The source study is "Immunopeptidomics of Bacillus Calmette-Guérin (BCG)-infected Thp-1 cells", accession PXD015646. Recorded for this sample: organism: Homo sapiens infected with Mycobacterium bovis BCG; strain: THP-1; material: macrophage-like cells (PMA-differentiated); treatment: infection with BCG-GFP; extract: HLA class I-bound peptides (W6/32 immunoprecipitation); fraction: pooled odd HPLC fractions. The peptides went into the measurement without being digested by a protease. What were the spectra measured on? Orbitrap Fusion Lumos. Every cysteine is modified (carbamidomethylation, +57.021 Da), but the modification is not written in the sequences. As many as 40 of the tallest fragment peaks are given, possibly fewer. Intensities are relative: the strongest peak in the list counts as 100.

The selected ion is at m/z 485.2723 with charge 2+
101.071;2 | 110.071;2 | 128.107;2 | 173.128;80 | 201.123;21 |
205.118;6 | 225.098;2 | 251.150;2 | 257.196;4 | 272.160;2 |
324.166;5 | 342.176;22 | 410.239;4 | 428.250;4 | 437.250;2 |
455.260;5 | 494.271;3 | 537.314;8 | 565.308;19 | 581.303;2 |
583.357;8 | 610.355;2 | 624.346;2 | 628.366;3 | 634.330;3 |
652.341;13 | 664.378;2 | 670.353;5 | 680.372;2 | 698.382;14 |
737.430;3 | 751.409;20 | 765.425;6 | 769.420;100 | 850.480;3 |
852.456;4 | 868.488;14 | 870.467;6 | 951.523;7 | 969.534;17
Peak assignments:
mz,ion
205.118,y2 +SV
342.176,y3 +H
455.260,y4 +I
583.357,y5 +K
698.382,y6 +D
769.420,y7 +A
868.488,y8 +V
201.123,b2 +TV
272.160,b3 +A
628.366,b6 +DKI
765.425,b7 +H
852.456,b8 +S
324.166,y3-H2O
437.250,y4-H2O
680.372,y6-H2O
751.409,y7-H2O
850.480,y8-H2O
610.355,b6-H2O
173.128,a2
737.430,a7
969.534,p
225.098,internal-HS
251.150,internal-IH
428.250,internal-ADKI
494.271,internal-DKIH
110.071,Imm-H
Top candidate: TVADKIHSV
Confidence: confident, 99%
Modifications: none
Theoretical neutral mass: 968.5291 Da
Mass error: +1.0 ppm
Explained intensity: 82%
Backbone bonds with an ion: 8 of 8
Observed mass: 968.530 Da
Stretches of unproven order: none